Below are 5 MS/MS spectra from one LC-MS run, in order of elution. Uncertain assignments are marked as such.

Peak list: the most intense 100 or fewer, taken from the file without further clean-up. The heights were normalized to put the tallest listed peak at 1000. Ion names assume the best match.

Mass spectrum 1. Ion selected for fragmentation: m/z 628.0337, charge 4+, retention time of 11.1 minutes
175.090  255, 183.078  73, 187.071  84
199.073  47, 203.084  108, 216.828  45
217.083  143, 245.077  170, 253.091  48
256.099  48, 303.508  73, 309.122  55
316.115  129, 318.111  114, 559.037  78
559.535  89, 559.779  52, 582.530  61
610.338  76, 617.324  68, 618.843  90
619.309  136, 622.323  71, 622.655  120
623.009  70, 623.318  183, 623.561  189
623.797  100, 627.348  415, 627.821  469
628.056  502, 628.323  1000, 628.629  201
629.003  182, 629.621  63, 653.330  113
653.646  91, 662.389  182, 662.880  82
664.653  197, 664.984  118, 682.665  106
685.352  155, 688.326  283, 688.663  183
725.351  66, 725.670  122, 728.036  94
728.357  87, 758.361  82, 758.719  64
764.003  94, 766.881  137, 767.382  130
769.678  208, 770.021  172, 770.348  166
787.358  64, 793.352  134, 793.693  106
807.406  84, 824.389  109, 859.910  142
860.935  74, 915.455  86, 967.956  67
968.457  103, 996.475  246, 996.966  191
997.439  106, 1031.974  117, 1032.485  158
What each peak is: 766.881: y14++, 824.389: y15++, 859.910: y16++, 967.956: y18++, 996.475: y19++, 664.653: y19+++, 1031.974: y20++, 688.326: y20+++, 769.678: y22+++, 793.352: y23+++, 203.084: b2, 318.111: b3, 758.361: y14-NH3++, 997.439: b19-NH3++, 175.090: a2, 316.115: internal-ADE, 664.984: y19+++ iso1, 688.663: y20+++ iso1, 767.382: y14++ iso1, 793.693: y23+++ iso1, 968.457: y18++ iso1, 1032.485: y20++ iso1
Putative peptide: MADEAGSEADHEGTHSTKRGHAKS
Certainty: probable, 90%
Modifications: none | Monoisotopic mass: 2508.1048 Da | Explained intensity: 31% | Precursor neutral mass: 2508.106 Da | Stretches of unproven order: S7-E8, H11-S24

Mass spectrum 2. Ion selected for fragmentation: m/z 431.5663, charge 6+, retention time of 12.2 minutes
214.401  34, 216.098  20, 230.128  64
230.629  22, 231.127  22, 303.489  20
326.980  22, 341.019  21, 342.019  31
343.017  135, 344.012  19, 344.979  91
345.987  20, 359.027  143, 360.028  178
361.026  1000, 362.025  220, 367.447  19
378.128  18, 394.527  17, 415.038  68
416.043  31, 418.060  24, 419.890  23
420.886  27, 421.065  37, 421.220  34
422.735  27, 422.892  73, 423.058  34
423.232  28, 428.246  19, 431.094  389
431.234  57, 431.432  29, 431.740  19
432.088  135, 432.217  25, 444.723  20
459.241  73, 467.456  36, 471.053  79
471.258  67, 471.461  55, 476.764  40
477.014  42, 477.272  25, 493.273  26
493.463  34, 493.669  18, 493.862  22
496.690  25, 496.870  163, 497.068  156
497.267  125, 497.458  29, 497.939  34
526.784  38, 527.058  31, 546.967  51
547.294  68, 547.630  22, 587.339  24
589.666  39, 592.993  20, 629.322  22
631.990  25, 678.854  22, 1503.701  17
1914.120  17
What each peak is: 459.241: y3, 230.128: y3++, 587.339: y4, 629.322: y10++, 419.890: y10+++, 678.854: y11++, 546.967: y14+++, 589.666: y15+++, 216.098: b2, 230.629: y3++ iso1
Putative peptide: SQEHAKHKGPKVERDQAAKHRF
Certainty: probable, 90%
Modifications: none | Monoisotopic mass: 2583.3531 Da | Explained intensity: 8% | Precursor neutral mass: 2583.354 Da | Stretches of unproven order: S1-Q2, E3-H7, G9-K11, E13-A18, H20-F22

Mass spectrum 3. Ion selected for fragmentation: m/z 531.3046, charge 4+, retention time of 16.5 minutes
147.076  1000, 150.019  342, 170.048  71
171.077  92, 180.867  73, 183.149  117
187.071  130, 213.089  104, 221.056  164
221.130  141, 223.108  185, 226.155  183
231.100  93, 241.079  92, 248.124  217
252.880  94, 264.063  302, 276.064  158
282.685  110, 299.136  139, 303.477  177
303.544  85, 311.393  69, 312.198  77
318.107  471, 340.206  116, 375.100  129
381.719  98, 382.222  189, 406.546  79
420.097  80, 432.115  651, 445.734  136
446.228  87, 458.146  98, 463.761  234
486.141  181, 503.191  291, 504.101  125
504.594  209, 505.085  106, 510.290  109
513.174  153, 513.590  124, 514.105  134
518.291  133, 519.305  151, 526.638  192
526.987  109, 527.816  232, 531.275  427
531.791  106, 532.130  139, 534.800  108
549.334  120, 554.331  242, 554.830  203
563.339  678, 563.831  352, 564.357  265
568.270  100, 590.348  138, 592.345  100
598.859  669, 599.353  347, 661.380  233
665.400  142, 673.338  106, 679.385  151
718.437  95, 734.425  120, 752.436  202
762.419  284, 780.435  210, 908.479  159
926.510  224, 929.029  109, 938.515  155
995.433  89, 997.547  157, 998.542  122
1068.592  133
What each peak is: 147.076: y1, 248.124: y2, 926.510: y8, 463.761: y8++, 997.547: y9, 1068.592: y10, 534.800: y10++, 226.155: b2, 527.816: b10++, 563.339: b11++, 598.859: b12++, 526.638: b15+++, 231.100: y2-NH3, 908.479: y8-H2O, 519.305: b10-NH3++, 554.331: b11-H2O++, 590.348: b12-NH3++, 929.029: b18-H2O++, 382.222: internal-PQR, 554.830: b11-H2O++ iso1, 998.542: y9 iso1
Putative peptide: KPKKPLTSSSAAPQRPISTQ
Certainty: probable, 90%
Modifications: none | Monoisotopic mass: 2121.1906 Da | Explained intensity: 35% | Precursor neutral mass: 2121.189 Da | Stretches of unproven order: K1-P2, K3-S10, P13-R15, P16-S18

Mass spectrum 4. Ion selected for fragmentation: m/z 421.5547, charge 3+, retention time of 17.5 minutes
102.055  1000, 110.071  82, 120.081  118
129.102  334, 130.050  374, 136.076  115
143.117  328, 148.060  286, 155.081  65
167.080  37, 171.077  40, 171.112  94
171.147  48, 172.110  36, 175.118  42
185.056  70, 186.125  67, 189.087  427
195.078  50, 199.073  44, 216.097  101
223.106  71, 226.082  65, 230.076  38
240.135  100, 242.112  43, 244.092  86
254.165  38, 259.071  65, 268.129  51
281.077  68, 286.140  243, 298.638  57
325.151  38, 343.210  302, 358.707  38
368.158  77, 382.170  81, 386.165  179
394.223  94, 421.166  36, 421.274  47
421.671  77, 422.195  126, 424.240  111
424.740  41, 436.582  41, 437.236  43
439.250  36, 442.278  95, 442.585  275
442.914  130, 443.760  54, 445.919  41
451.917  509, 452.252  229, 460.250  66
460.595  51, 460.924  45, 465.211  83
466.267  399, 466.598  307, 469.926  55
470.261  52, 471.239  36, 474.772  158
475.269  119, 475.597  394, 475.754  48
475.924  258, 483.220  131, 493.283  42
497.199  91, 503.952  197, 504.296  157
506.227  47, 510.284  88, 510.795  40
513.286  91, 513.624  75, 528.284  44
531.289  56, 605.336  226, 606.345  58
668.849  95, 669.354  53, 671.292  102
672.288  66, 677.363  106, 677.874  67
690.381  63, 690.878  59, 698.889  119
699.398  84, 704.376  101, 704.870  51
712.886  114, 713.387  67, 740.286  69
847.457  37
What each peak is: 343.210: y3, 172.110: y3++, 442.278: y4, 605.336: y5, 424.240: y8++, 474.772: y9++, 510.284: y10++, 244.092: b2, 358.707: y6-NH3++, 226.082: b2-H2O, 216.097: a2, 102.055: Imm-E, 136.076: Imm-Y, 424.740: y8++ iso1, 475.269: y9++ iso1, 606.345: y5 iso1
Putative peptide: NEATGGKYVPRA
Certainty: favoured, 75%
Precursor neutral mass: 1261.642 Da

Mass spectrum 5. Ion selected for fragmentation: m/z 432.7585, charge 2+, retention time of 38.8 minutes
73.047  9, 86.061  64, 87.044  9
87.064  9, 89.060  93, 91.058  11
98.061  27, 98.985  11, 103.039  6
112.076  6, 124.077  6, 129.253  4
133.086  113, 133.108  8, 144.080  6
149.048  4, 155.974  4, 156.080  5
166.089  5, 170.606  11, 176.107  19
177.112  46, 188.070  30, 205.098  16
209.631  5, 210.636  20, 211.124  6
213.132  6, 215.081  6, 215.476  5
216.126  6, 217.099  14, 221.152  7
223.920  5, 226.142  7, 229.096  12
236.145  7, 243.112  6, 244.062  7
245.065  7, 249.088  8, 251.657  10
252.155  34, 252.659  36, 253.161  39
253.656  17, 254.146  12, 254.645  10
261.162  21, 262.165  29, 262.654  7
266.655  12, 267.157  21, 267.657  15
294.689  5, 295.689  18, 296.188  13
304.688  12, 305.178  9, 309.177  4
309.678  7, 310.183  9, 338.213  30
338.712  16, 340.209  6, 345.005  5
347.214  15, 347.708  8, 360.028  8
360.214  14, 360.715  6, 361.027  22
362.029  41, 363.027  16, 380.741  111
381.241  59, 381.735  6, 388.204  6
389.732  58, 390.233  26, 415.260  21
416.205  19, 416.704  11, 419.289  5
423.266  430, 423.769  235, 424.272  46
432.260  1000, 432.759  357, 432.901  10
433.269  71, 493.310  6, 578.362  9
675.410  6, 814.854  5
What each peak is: none made
Putative peptide: unidentified
Precursor neutral mass: 863.502 Da

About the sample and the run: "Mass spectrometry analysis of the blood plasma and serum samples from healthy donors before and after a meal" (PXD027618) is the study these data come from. The sample originates from Homo sapiens. Healthy donors gave serum before a meal and 3, 5, 7 and 9 h after a meal to follow how microbiota-derived (non-human) peptides in the bloodstream change over time after food intake. Serum peptidomes were searched against a combined human and human-microbiota protein database. Experimental condition: material: blood serum; clinical group: healthy; extract: endogenous peptides (below 10 kDa ultrafiltrate, C18 desalted). No protease step here; the peptides were measured undigested. Run on Q Exactive HF.